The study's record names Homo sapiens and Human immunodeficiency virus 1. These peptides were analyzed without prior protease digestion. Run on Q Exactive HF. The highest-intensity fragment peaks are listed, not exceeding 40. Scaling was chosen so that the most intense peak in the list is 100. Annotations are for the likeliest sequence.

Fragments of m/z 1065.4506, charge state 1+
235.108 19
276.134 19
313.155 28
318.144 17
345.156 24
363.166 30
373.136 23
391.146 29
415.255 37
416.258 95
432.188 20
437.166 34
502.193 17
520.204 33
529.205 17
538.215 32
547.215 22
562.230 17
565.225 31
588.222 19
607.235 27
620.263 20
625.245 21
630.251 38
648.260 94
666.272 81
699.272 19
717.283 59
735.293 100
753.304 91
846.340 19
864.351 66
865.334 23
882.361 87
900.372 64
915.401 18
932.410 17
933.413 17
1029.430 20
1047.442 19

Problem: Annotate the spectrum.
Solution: y2 at 313.16; b3 at 276.13; b4 at 363.17; b6 at 565.23; b7 at 666.27; b8 at 753.30; b9 at 900.37; b5-H2O at 432.19; b6-H2O at 547.22; b7-H2O at 648.26; b8-H2O at 735.29; b9-H2O at 882.36; parent-H2O at 1047.44; int(FS) at 235.11; int(SSDT) at 391.15; int(FSSD) at 437.17

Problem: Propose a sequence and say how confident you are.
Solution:
1. GAFSSDTSFF 0.99

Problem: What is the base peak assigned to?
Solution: The signal at m/z 735.293 corresponds to b8-H2O, namely the first 8 residues (GAFSSDTS), charge 1+ after loss of water.

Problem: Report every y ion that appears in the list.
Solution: y2.